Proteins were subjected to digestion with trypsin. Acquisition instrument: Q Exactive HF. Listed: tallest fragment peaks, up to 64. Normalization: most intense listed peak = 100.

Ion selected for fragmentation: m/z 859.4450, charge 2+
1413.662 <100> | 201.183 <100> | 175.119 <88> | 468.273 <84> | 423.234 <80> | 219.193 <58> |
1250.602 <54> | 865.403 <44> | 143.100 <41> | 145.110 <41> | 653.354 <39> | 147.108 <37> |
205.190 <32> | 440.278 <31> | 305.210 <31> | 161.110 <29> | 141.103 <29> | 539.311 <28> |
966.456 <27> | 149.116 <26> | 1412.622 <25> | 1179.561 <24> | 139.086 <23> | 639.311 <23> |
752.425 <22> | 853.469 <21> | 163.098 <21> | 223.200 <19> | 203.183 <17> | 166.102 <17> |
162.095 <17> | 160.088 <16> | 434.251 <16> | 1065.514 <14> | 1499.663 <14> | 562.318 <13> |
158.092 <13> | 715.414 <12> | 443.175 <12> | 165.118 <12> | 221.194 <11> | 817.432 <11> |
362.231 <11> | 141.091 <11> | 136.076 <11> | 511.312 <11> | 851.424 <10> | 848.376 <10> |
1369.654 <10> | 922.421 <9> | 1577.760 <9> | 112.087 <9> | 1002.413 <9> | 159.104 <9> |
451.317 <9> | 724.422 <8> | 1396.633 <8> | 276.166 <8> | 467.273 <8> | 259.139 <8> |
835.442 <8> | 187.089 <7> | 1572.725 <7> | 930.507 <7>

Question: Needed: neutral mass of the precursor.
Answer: 1716.875 Da [(m/z − 1.00728) × 2].

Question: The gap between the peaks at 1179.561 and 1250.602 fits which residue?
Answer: Observed 71.041, residue mass 71.037, matched to alanine (A).

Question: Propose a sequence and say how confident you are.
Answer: (+304.21)-YANVTPETDFTR
Est. probability: 90%
Runners-up: none close

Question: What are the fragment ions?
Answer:
- y1, 175.119
- b1, 468.273
- y3, 423.234
- y11, 1250.602
- y7, 865.403
- b3, 653.354
- a1, 440.278
- whole tag, 305.210
- b2, 539.311
- y8, 966.456
- y10, 1179.561
- y5, 639.311
- b4, 752.425
- b5, 853.469
- y9, 1065.514
- y1-NH3, 158.092
- internal PETD, 443.175
- Imm-Y, 136.076
- a2, 511.312
- y7-NH3, 848.376
- Imm-R-NH3, 112.087
- y2, 276.166
- y2-NH3, 259.139

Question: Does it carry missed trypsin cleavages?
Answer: No.